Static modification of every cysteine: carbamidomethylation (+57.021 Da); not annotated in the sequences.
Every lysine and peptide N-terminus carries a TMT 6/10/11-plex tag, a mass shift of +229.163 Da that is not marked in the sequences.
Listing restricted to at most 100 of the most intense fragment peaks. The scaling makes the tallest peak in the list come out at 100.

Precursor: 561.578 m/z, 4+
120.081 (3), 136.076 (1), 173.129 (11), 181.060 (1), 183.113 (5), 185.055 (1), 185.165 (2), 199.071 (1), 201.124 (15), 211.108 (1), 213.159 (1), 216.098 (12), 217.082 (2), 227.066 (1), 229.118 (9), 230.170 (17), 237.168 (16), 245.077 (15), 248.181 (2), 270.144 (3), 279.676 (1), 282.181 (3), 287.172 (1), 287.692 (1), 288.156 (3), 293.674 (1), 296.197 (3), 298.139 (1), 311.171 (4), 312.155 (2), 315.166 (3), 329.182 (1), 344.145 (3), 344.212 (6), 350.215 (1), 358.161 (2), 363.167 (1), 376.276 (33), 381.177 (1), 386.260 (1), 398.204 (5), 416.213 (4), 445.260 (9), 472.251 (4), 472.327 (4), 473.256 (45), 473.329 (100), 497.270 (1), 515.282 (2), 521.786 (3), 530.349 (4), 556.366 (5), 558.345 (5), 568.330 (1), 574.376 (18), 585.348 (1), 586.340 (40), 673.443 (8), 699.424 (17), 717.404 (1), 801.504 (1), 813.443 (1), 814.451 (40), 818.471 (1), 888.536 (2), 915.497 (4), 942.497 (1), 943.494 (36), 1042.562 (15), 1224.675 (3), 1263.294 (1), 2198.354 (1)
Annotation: 376.276 is y1 +K; 473.329 is y2 +P; 237.168 is y2^2+; 574.376 is y3 +T; 287.692 is y3^2+; 673.443 is y4 +V; 801.504 is y5 +Q; 888.536 is y6 +S; 344.212 is b1 +N; 473.256 is b2 +E; 586.340 is b3 +I; 699.424 is b4 +L; 814.451 is b5 +D; 943.494 is b6 +E; 1042.562 is b7 +V; 556.366 is y3-H2O; 568.330 is b3-H2O; 1224.675 is b9-H2O; 445.260 is a2; 558.345 is a3; 915.497 is a6; 173.129 is internal IS-CO; 183.113 is internal IS-H2O; 185.165 is internal VI-CO; 201.124 is internal IS; 213.159 is internal VI; 216.098 is internal SQ; 217.082 is internal DE-CO; 227.066 is internal DE-H2O; 229.118 is internal LD; 245.077 is internal DE; 270.144 is internal SLS-H2O; 288.156 is internal SLS; 311.171 is internal LSQ-H2O; 315.166 is internal SQV; 329.182 is internal LSQ; 344.145 is internal DEV; 358.161 is internal LDE; 416.213 is internal SLSQ; 230.170 is intact tag
Candidates, best first:
1. NEILDEVISLSQVTPK - 99%
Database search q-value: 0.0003
Protein match: Dynamin-like GTPase OPA1, mitochondrial (OPA1, O60313)
Neutral mass: 2242.283 Da

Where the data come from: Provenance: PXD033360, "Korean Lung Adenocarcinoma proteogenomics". The sample was prepared from Homo sapiens. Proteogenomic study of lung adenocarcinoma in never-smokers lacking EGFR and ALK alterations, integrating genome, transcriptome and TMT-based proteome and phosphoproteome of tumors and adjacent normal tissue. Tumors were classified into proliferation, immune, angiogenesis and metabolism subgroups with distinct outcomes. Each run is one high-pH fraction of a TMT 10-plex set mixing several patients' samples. Conditions of this sample: material: lung tissue; clinical group: never-smoker lung adenocarcinoma without EGFR or ALK alteration; extract: tryptic peptides, high-pH reversed-phase fraction, global proteome; fraction: 5. The protein sample was treated with trypsin for digestion. Spectra from Q Exactive, fragmentation method HCD.